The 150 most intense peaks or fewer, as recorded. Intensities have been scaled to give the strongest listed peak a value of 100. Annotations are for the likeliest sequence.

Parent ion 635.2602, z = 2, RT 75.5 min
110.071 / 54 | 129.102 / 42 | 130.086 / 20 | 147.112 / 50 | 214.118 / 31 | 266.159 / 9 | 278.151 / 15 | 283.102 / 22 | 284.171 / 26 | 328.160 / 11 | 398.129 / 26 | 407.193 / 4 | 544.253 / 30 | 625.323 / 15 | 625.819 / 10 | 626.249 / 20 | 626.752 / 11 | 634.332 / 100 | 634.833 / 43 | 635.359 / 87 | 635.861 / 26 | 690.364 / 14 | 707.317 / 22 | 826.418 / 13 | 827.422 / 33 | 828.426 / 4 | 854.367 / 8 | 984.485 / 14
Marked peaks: 147.11 y1; 278.15 y2; 407.19 y3; 544.25 y4; 707.32 y5; 129.10 y1-18; 130.09 y1-17; 283.10 b3-18; 398.13 b4-18; 626.25 p-18^2+; 110.07 immonium H; 626.75 p-18^2+ isotope
Likeliest peptide: EGNDFYHEMK
Reliability: 90%
Close rivals: none in contention
Modified residues: none
Chemical formula: C55H76N14O19S
Mass error: -5.8 ppm
Matched intensity: 42%
Source protein: ATP synthase subunit beta (atpD, Q88BX4)
Measured neutral mass: 1268.506 Da
Residues the ladder does not order: E1-F5

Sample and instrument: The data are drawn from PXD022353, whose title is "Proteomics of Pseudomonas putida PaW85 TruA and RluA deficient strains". The sample analysed here came from Pseudomonas putida KT2440. Sample details: strain: PaW85 (KT2440 isogenic); material: whole cells; genotype: rluA deletion; medium: M9 glucose + casamino acids; time: mid-log phase. Protease for the digest: trypsin. Instrument used: LTQ Orbitrap XL.